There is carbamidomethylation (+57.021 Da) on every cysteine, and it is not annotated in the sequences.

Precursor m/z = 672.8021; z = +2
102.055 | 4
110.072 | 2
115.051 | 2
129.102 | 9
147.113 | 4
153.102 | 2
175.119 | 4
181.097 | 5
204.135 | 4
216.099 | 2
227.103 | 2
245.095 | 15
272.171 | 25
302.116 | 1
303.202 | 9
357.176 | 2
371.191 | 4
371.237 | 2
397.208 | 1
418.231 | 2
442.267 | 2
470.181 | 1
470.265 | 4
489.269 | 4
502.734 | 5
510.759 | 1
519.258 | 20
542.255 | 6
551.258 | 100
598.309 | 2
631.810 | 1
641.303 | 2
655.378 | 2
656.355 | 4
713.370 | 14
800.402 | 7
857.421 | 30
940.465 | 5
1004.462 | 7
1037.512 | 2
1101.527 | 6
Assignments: y1 = 175.119, y2 = 272.171, y3 = 371.237, y6 = 656.355, y7 = 713.370, y8 = 800.402, y9 = 857.421, y10 = 1004.462, y10^2 = 502.734, y11 = 1101.527, y11^2 = 551.258, b2 = 115.051, y10-CH4SO = 940.465, y11-CH4SO = 1037.512, y11-CH4SO^2 = 519.258, y11-H2O^2 = 542.255, a3 = 216.099, EP internal = 227.103, PM[Oxidation] internal = 245.095, PM[Oxidation]G internal = 302.116, imm E = 102.055
Proposed peptide: GGEPM[Oxidation]GSGGNNVPR, secure, 99%
PTMs: oxidation on M5 | Chemical formula: C52H85N19O21S | Monoisotopic mass: 1343.5888 Da | Explained intensity: 80% | Backbone bonds with an ion: 10 of 13 | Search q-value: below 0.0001 | From protein: Microtubule-associated protein RP/EB family member 1 (100116194, A0A7M7HB47) | Measured neutral mass: 1343.590 Da | Residues the ladder does not order: G9-N11

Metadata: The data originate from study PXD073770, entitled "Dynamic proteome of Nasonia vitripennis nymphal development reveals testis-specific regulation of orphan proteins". Sample species: Nasonia vitripennis. The proteins had been digested by trypsin. MS instrument: Q Exactive HF.